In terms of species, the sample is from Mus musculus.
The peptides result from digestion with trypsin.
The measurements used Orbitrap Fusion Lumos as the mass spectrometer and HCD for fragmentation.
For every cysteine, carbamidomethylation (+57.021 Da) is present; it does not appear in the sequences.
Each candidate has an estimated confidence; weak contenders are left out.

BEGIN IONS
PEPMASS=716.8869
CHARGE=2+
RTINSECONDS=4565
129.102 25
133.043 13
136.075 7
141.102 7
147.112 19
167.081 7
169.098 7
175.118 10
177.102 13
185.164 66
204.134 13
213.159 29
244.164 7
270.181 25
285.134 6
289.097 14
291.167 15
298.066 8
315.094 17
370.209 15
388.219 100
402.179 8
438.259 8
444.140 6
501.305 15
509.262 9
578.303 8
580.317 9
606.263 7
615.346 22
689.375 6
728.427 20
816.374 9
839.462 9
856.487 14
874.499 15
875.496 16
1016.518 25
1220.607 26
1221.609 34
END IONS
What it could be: {"VLGFCQLNLPSGK": "99%"}
Modifications: only the fixed ones
Formula: C64H105N17O18S
Explained intensity: 73%
Neutral mass: 1431.759 Da
Order taken from the database: V1-L2
Annotation:
| m/z | ion |
|---|---|
| 147.11 | y1 |
| 204.13 | y2 |
| 291.17 | y3 |
| 388.22 | y4 |
| 501.31 | y5 |
| 615.35 | y6 |
| 728.43 | y7 |
| 856.49 | y8 |
| 1016.52 | y9 |
| 1220.61 | y11 |
| 213.16 | b2 |
| 270.18 | b3 |
| 129.10 | y1-18 |
| 370.21 | y4-18 |
| 839.46 | y8-17 |
| 185.16 | a2 |
| 289.10 | int. CQ |
| 402.18 | int. CQL |
| 133.04 | imm. C(cam) |
| 1221.61 | y11 iso1 |